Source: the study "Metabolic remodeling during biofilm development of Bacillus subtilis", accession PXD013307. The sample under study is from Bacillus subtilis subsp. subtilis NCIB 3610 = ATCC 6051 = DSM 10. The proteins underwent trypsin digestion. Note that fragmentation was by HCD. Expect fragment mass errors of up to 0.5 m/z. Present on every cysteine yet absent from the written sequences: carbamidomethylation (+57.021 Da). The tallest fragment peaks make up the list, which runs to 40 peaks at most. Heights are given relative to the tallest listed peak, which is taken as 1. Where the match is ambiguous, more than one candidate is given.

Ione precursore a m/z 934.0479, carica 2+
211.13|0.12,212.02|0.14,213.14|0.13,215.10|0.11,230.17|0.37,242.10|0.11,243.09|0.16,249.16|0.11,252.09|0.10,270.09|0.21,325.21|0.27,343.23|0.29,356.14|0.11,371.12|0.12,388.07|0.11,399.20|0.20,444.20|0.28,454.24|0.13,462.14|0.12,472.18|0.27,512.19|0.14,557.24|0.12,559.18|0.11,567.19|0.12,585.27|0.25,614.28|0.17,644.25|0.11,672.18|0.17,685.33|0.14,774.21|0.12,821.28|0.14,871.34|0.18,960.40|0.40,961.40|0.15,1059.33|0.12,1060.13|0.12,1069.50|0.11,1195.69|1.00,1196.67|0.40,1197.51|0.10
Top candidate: TKLEISPNLWAGIGLVR, 99%
Elemental formula: C86H143N23O23; Error: +4.6 ppm; Matched intensity: 58%; Backbone bonds with an ion: 10 of 16; Protein's organism: Bacillus subtilis; Observed mass: 1866.081 Da; Order not shown by the fragments: T1-K2, P7-L9, G14-R17
Annotation:
211.13|0.12 (unassigned),212.02|0.14 (b2-H2O),213.14|0.13 (unassigned),215.10|0.11 (unassigned),230.17|0.37 (b2),242.10|0.11 (unassigned),243.09|0.16 (unassigned),249.16|0.11 (unassigned),252.09|0.10 (unassigned),270.09|0.21 (unassigned),325.21|0.27 (b3-H2O),343.23|0.29 (b3),356.14|0.11 (unassigned),371.12|0.12 (unassigned),388.07|0.11 (unassigned),399.20|0.20 (unassigned),444.20|0.28 (y4),454.24|0.13 (b4-H2O),462.14|0.12 (unassigned),472.18|0.27 (b4),512.19|0.14 (unassigned),557.24|0.12 (y5),559.18|0.11 (unassigned),567.19|0.12 (b5-H2O),585.27|0.25 (b5),614.28|0.17 (y6),644.25|0.11 (a6),672.18|0.17 (b6),685.33|0.14 (y7),774.21|0.12 (unassigned),821.28|0.14 (unassigned),871.34|0.18 (y8),960.40|0.40 (unassigned),961.40|0.15 (unassigned),1059.33|0.12 (unassigned),1060.13|0.12 (unassigned),1069.50|0.11 (unassigned),1195.69|1.00 (y11),1196.67|0.40 (y11 13C),1197.51|0.10 (unassigned)